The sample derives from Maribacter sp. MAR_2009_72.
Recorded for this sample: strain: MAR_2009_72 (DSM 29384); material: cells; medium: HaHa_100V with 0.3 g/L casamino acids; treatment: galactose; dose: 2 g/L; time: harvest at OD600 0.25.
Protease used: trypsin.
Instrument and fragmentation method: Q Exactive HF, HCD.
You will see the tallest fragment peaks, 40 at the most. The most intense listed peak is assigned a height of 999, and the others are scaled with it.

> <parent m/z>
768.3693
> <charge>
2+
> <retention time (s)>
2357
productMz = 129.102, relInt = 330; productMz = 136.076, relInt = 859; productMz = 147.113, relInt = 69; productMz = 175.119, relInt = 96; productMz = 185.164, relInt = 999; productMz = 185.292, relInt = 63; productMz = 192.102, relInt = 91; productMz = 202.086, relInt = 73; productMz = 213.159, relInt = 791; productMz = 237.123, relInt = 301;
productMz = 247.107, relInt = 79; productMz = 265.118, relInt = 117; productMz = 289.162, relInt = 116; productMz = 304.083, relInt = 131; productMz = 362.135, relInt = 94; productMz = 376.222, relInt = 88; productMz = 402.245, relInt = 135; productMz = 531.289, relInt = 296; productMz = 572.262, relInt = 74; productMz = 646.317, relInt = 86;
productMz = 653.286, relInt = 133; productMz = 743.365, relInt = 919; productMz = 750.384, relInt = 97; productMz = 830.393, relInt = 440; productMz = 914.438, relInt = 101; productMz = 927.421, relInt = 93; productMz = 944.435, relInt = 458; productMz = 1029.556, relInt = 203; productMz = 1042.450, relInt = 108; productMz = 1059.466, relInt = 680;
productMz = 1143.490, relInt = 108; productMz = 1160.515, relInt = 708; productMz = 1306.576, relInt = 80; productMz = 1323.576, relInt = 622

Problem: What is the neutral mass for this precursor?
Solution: The m/z less the proton mass (1.00728), all multiplied by 2, is 1534.724 Da.

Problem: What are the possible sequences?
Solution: LVYTN(+0.98)NSPDELNR
Match confidence: probable, 95%
Not ruled out: none found

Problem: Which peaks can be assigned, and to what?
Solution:
a2	185.164
y6	743.365
imm Y	136.076
b2	213.159
y10	1160.515
y9	1059.466
y11	1323.576
y8	944.435
y7	830.393
YT-CO internal	237.123
y4	531.289
y3	402.245
y11-H2O++	653.286
YT internal	265.118
y2	289.162
y10-NH3	1143.490
y9-NH3	1042.450
y1	175.119
y8-NH3	927.421
b3	376.222
y5	646.317
YT-H2O internal	247.107

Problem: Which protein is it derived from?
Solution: Peptidase M1 (CJ263_08485, A0A223V4C3, Maribacter cobaltidurans), residues 52 to 64.

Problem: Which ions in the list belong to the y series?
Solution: y1, y2, y3, y4, y5, y6, y7, y8, y9, y10 and y11.

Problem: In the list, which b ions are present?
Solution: b2 and b3.